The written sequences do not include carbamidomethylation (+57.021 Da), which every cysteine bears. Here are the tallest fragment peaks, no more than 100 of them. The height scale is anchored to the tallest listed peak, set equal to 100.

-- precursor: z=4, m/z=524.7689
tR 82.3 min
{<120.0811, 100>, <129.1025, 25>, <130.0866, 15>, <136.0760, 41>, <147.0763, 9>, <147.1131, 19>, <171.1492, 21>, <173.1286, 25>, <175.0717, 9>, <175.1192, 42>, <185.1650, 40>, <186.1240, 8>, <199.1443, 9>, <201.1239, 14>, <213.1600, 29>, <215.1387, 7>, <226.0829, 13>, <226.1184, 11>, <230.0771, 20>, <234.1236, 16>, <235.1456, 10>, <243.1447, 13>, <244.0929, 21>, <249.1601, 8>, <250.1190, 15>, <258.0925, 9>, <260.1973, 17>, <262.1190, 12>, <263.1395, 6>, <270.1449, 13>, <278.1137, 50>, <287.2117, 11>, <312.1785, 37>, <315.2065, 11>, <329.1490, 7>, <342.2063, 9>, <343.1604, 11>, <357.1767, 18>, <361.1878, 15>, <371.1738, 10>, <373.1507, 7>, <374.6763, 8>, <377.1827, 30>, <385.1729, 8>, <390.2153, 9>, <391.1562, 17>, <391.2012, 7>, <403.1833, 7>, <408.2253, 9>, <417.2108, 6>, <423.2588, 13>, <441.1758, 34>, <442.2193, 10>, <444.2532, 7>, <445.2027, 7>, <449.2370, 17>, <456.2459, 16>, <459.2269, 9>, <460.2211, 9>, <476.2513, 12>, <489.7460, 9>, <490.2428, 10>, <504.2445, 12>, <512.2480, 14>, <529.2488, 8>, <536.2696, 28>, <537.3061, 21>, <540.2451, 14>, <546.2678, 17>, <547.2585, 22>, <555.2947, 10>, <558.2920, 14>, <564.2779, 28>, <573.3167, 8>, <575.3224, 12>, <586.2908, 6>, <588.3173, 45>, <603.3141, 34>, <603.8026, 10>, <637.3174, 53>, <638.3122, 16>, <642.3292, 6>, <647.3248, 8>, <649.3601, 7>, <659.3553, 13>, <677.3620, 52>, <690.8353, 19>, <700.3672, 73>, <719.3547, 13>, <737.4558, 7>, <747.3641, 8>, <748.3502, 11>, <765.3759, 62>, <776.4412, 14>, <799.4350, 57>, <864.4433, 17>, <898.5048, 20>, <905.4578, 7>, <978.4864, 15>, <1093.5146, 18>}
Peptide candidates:
1. VLENFISSLDNVQTSHHR	99%
PTMs: none
Calculated mass: 2095.0447 Da
Precursor error: +0.9 ppm
Share of listed intensity explained: 38%
Bonds covered: 16 of 17
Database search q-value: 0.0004
Neutral mass: 2095.046 Da
Annotation: 175.1192 y1, 312.1785 y2, 449.2370 y3, 536.2696 y4, 637.3174 y5, 765.3759 y6, 864.4433 y7, 978.4864 y8, 489.7460 y8 2+, 1093.5146 y9, 547.2585 y9 2+, 603.8026 y10 2+, 647.3248 y11 2+, 690.8353 y12 2+, 213.1600 b2, 342.2063 b3, 456.2459 b4, 603.3141 b5, 748.3502 y6-NH3, 374.6763 y6-NH3 2+, 638.3122 y11-H2O 2+, 586.2908 b5-NH3, 185.1650 a2, 575.3224 a5, 343.1604 internal LDN, 357.1767 internal LEN, 403.1833 internal SSLD, 504.2445 internal LENF, 120.0811 immonium F, 490.2428 y8 2+ isotope

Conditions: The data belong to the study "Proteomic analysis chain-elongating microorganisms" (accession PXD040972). Recorded for this sample: organism: Clostridium kluyveri-dominated enrichment culture; material: cell pellet; medium: mineral medium. Enzyme: trypsin. Fragment spectra were generated by HCD and measured on Q Exactive.